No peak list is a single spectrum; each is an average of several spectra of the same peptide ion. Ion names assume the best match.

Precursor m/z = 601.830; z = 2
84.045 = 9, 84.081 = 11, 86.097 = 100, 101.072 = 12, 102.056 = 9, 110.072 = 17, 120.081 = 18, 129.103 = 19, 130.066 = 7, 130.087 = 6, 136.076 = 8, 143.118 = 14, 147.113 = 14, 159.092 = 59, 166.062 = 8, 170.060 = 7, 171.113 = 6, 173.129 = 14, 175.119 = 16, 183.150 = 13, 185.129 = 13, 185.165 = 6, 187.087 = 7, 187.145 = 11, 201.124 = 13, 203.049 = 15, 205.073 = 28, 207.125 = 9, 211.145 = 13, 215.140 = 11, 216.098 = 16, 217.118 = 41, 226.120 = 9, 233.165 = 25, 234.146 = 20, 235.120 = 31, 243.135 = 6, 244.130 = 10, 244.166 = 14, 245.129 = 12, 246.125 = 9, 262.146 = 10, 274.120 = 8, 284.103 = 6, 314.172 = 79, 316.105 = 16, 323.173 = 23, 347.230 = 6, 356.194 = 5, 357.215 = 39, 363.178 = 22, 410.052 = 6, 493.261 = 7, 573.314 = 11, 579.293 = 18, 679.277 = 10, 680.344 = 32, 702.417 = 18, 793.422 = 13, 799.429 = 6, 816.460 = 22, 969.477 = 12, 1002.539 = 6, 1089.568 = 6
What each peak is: 147.113: y1 +K, 234.146: y2 +S, 347.230: y3 +I, 702.417: y7, 816.460: y8 +N, 1002.539: y9 +W, 1089.568: y10 +S, 201.124: b2 +LS, 129.103: y1-H2O, 130.087: y1-NH3, 217.118: y2-NH3, 799.429: y8-NH3, 493.261: y9-NH3^2+, 173.129: a2, 356.194: GGQL internal, 84.045: Q-NH3 immonium, 84.081: K-NH3 immonium, 86.097: L/I immonium, 101.072: Q immonium, 159.092: W immonium
Hits:
1. LSWNGGQLISK 99%
Modifications: none; Backbone bonds with an ion: 7 of 10; From protein: Flagellar brake protein YcgR (ycgR, P76010); Species: Escherichia coli; Stretches of unproven order: G5-L8

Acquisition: Biological source: Escherichia coli. These are HCD spectra.